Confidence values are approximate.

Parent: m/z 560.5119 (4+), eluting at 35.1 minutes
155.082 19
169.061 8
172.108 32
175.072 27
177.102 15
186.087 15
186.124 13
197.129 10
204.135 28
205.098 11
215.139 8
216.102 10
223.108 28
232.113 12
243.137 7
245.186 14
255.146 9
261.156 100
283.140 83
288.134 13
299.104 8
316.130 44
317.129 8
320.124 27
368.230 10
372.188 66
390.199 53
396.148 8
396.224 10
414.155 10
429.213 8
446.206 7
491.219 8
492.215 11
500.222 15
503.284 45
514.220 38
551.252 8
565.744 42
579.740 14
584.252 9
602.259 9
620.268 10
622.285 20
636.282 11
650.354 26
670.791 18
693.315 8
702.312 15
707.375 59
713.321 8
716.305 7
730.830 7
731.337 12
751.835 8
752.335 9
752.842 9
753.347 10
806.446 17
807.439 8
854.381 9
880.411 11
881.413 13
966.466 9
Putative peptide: no peptide assigned
Precursor neutral mass: 2238.018 Da

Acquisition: Sample from Plasmodium falciparum 3D7. The protease here was trypsin. Acquired on Q Exactive HF with HCD.